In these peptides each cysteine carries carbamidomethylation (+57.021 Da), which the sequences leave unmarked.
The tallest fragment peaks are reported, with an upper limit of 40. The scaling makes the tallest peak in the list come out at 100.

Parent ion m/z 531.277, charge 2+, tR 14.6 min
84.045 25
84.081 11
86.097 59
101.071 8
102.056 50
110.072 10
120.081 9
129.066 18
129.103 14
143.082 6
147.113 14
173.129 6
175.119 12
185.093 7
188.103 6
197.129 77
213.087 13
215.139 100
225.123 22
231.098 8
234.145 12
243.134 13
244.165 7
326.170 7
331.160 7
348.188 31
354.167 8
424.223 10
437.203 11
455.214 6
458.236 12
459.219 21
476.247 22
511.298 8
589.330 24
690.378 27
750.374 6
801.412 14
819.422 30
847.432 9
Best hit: EIETLQNSK
Estimated probability: 0.99
Also possible: none close
Mods: none | Molecular formula: C44H76N12O18 | Monoisotopic mass: 1060.5401 Da | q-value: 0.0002 | Observed mass: 1060.539 Da | Order not shown by the fragments: E1-I2
Labelled peaks:
- 84.045: imm. E-H2O
- 84.081: imm. K-NH3
- 86.097: imm. L/I
- 101.071: imm. Q
- 102.056: a1
- 129.103: y1-H2O
- 147.113: y1
- 213.087: internal ET-H2O
- 215.139: a2
- 225.123: b2-H2O
- 231.098: internal ET
- 234.145: y2
- 243.134: b2
- 331.160: y3-NH3
- 348.188: y3
- 354.167: b3-H2O
- 455.214: b4-H2O
- 458.236: y4-H2O
- 459.219: y4-NH3
- 476.247: y4
- 589.330: y5
- 690.378: y6
- 801.412: y7-H2O
- 819.422: y7

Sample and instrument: The protease used was trypsin. Fragmentation was carried out by HCD.